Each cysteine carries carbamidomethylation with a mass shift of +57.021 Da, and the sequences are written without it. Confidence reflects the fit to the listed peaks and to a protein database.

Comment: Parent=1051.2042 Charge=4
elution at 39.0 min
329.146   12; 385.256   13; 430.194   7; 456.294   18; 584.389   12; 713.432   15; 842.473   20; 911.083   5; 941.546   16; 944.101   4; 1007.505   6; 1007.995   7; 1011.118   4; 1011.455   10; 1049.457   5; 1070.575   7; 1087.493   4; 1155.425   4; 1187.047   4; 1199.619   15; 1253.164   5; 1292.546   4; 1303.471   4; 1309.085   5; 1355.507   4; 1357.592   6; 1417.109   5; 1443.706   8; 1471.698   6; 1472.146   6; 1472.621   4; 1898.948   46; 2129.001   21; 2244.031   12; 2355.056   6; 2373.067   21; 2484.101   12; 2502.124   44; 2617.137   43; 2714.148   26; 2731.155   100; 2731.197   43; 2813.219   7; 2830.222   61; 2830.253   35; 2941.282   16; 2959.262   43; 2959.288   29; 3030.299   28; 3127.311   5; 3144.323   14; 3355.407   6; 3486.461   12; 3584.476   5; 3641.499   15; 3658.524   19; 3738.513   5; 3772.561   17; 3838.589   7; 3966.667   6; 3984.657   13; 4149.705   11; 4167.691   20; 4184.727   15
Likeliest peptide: AEQTNGDNNNNAEVNDEEDDDLRADEDEEVEEKAPIR (confidence 0.99)
Molecular formula: C165H257N51O78 | Intensity explained: 67% | Cleavages seen: 25 of 36 | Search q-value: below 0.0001 | Source protein: Uncharacterized protein (SMACR_07064, A0A8S9A0S4) | Species: Sordaria macrospora | Measured neutral mass: 4200.788 Da
Peak assignments:
  329.146 b3
  385.256 y3
  430.194 b4
  456.294 y4
  584.389 y5
  713.432 y6
  842.473 y7
  911.083 y23³⁺
  941.546 y8
  944.101 y24³⁺
  1007.505 y17²⁺
  1070.575 y9
  1155.425 b11-NH3
  1187.047 y20²⁺
  1199.619 y10
  1309.085 y22²⁺
  1355.507 b13-NH3
  1357.592 y23-NH3²⁺
  1443.706 y12
  1898.948 y16
  2129.001 y18
  2244.031 y19
  2355.056 y20-H2O
  2373.067 y20
  2484.101 y21-H2O
  2502.124 y21
  2617.137 y22
  2714.148 y23-NH3
  2731.197 y23
  2813.219 y24-NH3
  2830.253 y24
  2941.282 y25-H2O
  2959.288 y25
  3030.299 y26
  3127.311 y27-NH3
  3144.323 y27
  3355.407 y29-NH3
  3486.461 y30
  3584.476 y31-NH3
  3641.499 y32-NH3
  3658.524 y32
  3772.561 y33
  3984.657 y35-NH3

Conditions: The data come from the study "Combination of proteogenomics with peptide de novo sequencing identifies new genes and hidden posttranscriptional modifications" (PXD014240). Organism: Sordaria macrospora. Conditions of this sample: strain: R19027 (wild type); genotype: wild type; genome: PRJNA391581; material: mycelium; time: 7 days; medium: BMM liquid medium; method: trypsin digestion, pH 8. Digestion was done with trypsin.